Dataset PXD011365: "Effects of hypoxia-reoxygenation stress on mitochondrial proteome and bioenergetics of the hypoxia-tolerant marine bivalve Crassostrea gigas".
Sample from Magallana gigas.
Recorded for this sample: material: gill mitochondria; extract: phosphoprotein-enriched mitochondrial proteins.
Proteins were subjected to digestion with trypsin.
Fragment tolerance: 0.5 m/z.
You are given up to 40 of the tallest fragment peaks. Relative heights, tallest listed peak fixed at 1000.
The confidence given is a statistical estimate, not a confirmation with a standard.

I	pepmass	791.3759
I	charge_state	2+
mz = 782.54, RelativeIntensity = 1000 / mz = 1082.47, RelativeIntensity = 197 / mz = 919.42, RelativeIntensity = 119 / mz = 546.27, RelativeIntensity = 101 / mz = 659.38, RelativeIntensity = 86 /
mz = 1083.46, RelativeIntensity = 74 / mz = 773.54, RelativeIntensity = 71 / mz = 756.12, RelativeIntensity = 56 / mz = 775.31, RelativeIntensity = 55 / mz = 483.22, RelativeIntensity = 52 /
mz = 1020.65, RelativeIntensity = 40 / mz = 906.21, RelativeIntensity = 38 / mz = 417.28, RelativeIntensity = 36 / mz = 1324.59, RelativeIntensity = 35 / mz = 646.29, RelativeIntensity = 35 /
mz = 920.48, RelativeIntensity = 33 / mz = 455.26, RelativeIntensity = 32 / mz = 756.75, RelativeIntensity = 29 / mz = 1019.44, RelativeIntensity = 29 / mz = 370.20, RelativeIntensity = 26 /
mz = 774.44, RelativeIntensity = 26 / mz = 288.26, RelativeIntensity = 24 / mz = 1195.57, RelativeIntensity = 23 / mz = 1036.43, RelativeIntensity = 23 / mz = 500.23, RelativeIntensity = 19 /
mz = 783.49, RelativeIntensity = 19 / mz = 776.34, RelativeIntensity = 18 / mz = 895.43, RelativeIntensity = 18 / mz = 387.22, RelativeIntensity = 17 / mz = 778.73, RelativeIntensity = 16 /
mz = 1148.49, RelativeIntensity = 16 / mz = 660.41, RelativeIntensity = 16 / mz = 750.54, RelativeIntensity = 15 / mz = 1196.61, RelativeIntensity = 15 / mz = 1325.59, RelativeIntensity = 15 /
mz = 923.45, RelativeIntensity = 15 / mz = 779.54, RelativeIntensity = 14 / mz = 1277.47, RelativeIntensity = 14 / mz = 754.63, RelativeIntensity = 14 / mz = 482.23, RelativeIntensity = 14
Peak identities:
* 782.54 = precursor-18^2
* 1082.47 = y8
* 919.42 = y7
* 546.27 = y4
* 659.38 = y5
* 1083.46 = y8 13C
* 775.31 = b6-17
* 483.22 = b4-17
* 906.21 = b7-17
* 417.28 = y3
* 1324.59 = y10
* 646.29 = b5-17
* 920.48 = y7 13C
* 1019.44 = b8-17
* 370.20 = b3-17
* 288.26 = y2
* 1195.57 = y9
* 1036.43 = b8
* 500.23 = b4
* 776.34 = b6-17 13C
* 1148.49 = b9-17
* 660.41 = y5 13C
* 1196.61 = y9 13C
* 1325.59 = y10 13C
* 923.45 = b7
* 1277.47 = b10-17
* 482.23 = b4-18
Proposed peptides:
1. QEEIYEMLEELR, probability 99%
Modifications: none; Molecular formula: C68H108N16O25S; Monoisotopic mass: 1580.7392 Da; Mass error: -1.2 ppm; Matched intensity: 85%; Residues whose order the peaks leave open: Q1-E2, E6-M7, L11-R12